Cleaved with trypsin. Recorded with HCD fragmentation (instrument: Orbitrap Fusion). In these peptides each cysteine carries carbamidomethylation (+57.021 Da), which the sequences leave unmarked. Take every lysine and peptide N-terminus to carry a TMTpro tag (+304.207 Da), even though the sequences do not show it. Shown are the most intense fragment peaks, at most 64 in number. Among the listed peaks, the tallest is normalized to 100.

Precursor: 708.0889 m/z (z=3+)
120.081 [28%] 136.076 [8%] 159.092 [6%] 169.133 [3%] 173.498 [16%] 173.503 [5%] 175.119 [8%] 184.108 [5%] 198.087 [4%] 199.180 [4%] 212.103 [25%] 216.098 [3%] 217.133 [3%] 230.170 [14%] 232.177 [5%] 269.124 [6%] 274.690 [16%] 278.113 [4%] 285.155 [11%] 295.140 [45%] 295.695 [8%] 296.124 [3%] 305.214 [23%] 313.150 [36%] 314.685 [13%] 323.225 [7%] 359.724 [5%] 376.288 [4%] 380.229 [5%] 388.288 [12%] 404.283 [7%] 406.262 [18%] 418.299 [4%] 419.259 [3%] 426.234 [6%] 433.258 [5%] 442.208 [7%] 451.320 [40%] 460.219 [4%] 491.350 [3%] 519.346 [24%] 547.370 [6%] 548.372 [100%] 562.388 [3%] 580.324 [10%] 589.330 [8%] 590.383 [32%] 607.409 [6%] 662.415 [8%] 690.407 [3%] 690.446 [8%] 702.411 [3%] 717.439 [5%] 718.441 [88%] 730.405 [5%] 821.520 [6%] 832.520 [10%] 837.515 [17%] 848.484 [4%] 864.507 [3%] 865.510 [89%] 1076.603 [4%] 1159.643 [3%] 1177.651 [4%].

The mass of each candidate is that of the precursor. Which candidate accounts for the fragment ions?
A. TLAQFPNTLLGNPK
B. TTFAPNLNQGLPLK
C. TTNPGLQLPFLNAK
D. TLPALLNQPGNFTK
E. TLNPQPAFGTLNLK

A: TLAQFPNTLLGNPK. b and y ions that find a matching peak: 12 for A, 2 for B, 2 for C, 3 for D and 3 for E.

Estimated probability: 99%
Annotation:
| m/z | ion |
|---|---|
| 120.081 | Imm-F |
| 184.108 | internal PN-CO |
| 198.087 | internal NT-H2O |
| 212.103 | internal PN |
| 216.098 | internal NT |
| 269.124 | internal GNP |
| 274.690 | y2++ |
| 285.155 | internal LGN |
| 295.140 | internal PNT-H2O |
| 305.214 | whole tag |
| 313.150 | internal PNT |
| 406.262 | b1 |
| 426.234 | internal PNTL |
| 451.320 | y1 |
| 460.219 | internal FPNT |
| 491.350 | a2 |
| 519.346 | b2 |
| 548.372 | y2 |
| 562.388 | a3 |
| 590.383 | b3 |
| 662.415 | y3 |
| 690.446 | a4 |
| 702.411 | prec-NH3+++ |
| 718.441 | b4 |
| 832.520 | y5 |
| 837.515 | a5 |
| 848.484 | b5-NH3 |
| 865.510 | b5 |
| 1076.603 | b7 |
| 1159.643 | b8-H2O |
| 1177.651 | b8 |